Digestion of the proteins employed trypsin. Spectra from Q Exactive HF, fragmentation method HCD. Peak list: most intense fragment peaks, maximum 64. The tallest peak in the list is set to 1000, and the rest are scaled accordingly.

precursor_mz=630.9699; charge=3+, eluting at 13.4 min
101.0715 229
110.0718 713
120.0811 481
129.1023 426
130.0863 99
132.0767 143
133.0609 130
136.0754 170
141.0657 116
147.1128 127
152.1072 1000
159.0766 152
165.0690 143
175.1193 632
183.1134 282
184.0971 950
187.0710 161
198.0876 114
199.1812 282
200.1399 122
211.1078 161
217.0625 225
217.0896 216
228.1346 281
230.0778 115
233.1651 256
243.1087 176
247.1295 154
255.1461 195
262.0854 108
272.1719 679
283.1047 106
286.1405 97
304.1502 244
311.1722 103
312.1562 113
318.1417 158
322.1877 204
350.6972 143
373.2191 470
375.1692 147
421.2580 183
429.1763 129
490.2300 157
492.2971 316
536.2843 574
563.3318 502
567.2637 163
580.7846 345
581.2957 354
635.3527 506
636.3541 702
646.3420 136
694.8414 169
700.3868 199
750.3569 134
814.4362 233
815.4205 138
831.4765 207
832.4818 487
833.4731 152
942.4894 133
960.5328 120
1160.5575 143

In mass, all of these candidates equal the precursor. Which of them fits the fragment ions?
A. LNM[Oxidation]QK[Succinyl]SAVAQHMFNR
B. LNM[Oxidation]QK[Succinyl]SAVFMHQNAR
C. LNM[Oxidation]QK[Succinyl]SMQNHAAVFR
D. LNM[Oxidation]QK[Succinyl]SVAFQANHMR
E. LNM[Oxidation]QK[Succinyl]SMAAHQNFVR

Best fit: C

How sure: 99%
Ion assignments:
* 101.07 = immonium Q
* 110.07 = immonium H
* 120.08 = immonium F
* 175.12 = y1
* 200.14 = a2
* 211.11 = b2-NH3
* 228.13 = b2
* 311.17 = b3-CH4SO
* 322.19 = y2
* 350.70 = y6²⁺
* 375.17 = b3
* 421.26 = y3
* 492.30 = y4
* 563.33 = y5
* 580.78 = y10²⁺
* 694.84 = y11²⁺
* 700.39 = y6
* 750.36 = y12-NH3²⁺
* 814.44 = y7
* 942.49 = y8
* 1160.56 = y10